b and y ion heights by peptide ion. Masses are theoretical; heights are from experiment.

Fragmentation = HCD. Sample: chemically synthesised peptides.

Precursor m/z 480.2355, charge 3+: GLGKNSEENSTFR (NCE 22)
[
[171.113,243] = b2
[175.119,22] = y1
[212.121,5] = y3++
[228.134,10] = b3
[255.637,15] = y4++
[312.659,43] = y5++
[322.187,65] = y2
[343.677,59] = b7++
[356.229,5] = b4
[377.180,17] = y6++
[408.198,70] = b8++
[423.235,145] = y3
[441.701,2] = y7++
[465.220,55] = b9++
[485.217,3] = y8++
[508.736,44] = b10++
[510.267,206] = y4
[542.239,6] = y9++
[557.304,24] = b6
[559.260,1] = b11++
[606.286,49] = y10++
[624.310,254] = y5
[634.797,999] = y11++
[686.347,100] = b7
[691.339,2] = y12++
[753.353,87] = y6
[815.389,65] = b8
[882.395,4] = y7
[929.432,9] = b9
[969.427,7] = y8
[1083.470,13] = y9
]

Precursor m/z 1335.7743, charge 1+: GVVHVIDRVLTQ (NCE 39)
[
[147.076,148] = y1
[393.224,999] = b4
[492.293,891] = b5
[605.377,212] = b6
[616.378,450] = y5
[720.404,136] = b7
[876.505,138] = b8
]

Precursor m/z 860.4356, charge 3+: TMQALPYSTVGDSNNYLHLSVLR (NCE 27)
[
[233.095,73] = b2
[361.154,95] = b3
[432.191,211] = b4
[545.275,65] = b5
[587.388,46] = y5
[724.446,59] = y6
[887.958,97] = y16++
[1018.016,999] = y18++
[1074.558,91] = y19++
[1110.076,73] = y20++
[1174.106,43] = y21++
[1487.760,98] = y13
]